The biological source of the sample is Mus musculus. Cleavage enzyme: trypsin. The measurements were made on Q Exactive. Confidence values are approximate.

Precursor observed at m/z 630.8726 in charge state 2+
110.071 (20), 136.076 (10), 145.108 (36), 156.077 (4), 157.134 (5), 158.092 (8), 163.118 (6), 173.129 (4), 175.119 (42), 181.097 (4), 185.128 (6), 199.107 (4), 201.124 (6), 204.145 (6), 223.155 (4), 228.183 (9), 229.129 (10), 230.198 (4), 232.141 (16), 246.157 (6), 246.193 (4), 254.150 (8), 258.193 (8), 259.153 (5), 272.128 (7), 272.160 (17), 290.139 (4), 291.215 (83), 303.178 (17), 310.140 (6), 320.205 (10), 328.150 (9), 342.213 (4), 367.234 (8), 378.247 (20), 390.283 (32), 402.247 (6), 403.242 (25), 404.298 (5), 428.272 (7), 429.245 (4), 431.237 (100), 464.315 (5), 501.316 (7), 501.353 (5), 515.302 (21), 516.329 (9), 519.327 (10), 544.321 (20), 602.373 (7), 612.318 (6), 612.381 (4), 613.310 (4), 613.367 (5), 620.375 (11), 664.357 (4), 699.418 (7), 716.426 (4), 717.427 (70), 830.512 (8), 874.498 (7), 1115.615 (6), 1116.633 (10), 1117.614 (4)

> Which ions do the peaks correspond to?
291.215  y1
390.283  y2
519.327  y3
620.375  y4
717.427  y5
830.512  y6
515.302  y8²⁺
232.141  b1
303.178  b2
431.237  b3
544.321  b4
501.316  y3-H2O
699.418  y5-H2O
204.145  a1
403.242  a3
516.329  a4
181.097  internal PT-H2O
199.107  internal PT
310.140  internal PTE-H2O
328.150  internal PTE
145.108  tag ion

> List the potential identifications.
[iTRAQ4plex]-SAQIPTEVK[iTRAQ4plex] (0.99)

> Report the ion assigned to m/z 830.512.
It is y6 at m/z 830.512: the last 6 residues (IPTEVK), charge 1+.

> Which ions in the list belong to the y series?
y1, y2, y3, y4, y5, y6 and y8.